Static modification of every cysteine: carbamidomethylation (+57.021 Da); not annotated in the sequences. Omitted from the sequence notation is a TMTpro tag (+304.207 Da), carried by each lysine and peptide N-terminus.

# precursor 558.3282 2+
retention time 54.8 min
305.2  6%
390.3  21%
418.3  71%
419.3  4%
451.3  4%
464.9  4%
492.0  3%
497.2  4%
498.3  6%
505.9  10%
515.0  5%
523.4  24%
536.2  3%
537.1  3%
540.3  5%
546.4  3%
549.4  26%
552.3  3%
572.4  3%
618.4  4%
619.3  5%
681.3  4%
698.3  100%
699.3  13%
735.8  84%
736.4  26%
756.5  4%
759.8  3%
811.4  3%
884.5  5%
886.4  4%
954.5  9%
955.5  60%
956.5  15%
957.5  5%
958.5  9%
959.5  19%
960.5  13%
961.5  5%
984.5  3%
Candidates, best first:
#1 LPGPSGAGR [very strong, 98%]
PTMs: only the fixed ones | Elemental formula: C42[13C]7H83N13[15N]2O14 | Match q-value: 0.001 | From protein: Acid sphingomyelinase-like phosphodiesterase 3b (SMPDL3B, Q92485) | Protein positions: 180-188 | Observed mass: 1114.642 Da | Residues the ladder does not order: P2-G3, P4-S5, G6-A7, G8-R9
Marked peaks: a1 = 390.3; b1 = 418.3; b1 iso1 = 419.3; b2-H2O = 497.2; precursor-H2O²⁺ = 549.4; b3 = 572.4; y8-NH3 = 681.3; y8 = 698.3; y8 iso1 = 699.3; b5 = 756.5; b7 = 884.5

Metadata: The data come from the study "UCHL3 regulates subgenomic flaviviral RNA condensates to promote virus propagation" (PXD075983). This sample is of Homo sapiens origin. Recorded for this sample: strain: HEK293; material: streptavidin pulldown of cell lysate; extract: biotinylated proteins (BASU proximity labelling, streptavidin enrichment); mixed conditions: ZIKV sfRNA-BoxB or control RNA motif, Zika virus or mock infection. Proteins were subjected to digestion with trypsin. The instrument in this experiment was Q Exactive HF; ions were fragmented by CID. Fragment m/z values are accurate only to about 0.5.